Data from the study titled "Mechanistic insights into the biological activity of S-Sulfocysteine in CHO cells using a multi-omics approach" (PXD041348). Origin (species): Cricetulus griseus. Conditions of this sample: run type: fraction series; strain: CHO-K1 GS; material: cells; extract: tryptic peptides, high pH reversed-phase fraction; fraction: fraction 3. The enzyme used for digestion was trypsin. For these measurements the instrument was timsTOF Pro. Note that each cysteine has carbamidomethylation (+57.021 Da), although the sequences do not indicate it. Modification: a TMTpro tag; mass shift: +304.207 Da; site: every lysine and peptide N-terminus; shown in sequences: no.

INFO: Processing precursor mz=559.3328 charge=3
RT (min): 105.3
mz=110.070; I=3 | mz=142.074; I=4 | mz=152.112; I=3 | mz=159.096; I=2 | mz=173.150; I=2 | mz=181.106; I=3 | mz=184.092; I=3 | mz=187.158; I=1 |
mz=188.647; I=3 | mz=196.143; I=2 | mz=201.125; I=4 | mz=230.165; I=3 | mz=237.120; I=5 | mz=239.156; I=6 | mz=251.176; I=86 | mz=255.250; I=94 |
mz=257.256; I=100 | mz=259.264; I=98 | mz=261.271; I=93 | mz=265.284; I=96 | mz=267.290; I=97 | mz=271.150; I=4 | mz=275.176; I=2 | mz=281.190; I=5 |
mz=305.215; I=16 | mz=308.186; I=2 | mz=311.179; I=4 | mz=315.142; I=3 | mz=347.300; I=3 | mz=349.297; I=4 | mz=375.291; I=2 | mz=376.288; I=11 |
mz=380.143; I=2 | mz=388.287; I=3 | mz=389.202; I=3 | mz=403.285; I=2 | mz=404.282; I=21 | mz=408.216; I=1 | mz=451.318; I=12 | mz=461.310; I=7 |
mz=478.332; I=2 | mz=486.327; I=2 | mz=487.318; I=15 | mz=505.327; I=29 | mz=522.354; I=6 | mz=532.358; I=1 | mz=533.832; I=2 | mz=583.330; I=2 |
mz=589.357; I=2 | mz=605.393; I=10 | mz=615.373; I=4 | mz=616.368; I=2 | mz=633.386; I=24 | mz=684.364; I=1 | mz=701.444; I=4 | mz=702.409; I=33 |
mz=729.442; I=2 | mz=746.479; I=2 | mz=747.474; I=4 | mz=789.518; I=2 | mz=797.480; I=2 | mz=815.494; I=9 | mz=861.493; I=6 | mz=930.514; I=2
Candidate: VTQLDLD[Dehydrated]GPK 0.90
Chemical formula: C63[13C]14H128N14[15N]4O22
Theoretical neutral mass: 1674.9802 Da
Error: -2.1 ppm
Explained intensity: 20%
Cleavages seen: 8 of 9
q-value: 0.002
Residues the ladder does not order: G8-P9
Assigned peaks:
305.215 whole tag
376.288 a1+
404.282 b1+
451.318 y1+
487.318 b2-H2O+
505.327 b2+
605.393 y3+
615.373 b3-H2O+
616.368 b3-NH3+
633.386 b3+
702.409 y4+
729.442 b4-NH3+
746.479 b4+
797.480 y5-H2O+
815.494 y5+
861.493 b5+
930.514 y6+